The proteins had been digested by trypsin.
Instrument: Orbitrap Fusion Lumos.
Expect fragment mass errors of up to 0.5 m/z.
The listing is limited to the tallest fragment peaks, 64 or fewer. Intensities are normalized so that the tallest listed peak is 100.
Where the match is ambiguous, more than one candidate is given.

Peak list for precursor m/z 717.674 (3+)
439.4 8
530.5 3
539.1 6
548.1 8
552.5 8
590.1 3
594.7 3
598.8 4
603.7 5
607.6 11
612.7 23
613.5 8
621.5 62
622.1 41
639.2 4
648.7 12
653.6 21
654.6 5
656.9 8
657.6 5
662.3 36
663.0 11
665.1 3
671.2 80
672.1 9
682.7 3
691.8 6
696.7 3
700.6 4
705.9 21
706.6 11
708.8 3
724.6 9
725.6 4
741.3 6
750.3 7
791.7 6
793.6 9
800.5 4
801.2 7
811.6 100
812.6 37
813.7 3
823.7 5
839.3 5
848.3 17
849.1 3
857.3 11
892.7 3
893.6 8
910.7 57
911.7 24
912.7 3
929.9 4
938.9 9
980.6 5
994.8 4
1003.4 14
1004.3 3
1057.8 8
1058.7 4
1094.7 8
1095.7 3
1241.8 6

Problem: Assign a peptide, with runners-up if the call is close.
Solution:
  DM[Oxidation]RPETFSNFVSATLYEK, firm

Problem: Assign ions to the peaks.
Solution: y3 +YEK 439.4; y4 +L 552.5; y5 +T 653.6; y6 +A 724.6; y7 +S 811.6; y8 +V 910.7; y9 +F 1057.8; b7 893.6; b8 +S 980.6; b9 +N 1094.7; b9++ 548.1; b10++ +F 621.5; b11++ +V 671.2; b15++ 857.3; b17++ +YE 1003.4; y6-H2O 706.6; y7-H2O 793.6; y8-H2O 892.7; b10-H2O++ 612.7; b15-H2O++ 848.3; y5 isotope 654.6; y6 isotope 725.6; y7 isotope 812.6; y8 isotope 911.7; y9 isotope 1058.7; b9 isotope 1095.7

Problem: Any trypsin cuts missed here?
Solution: No, none.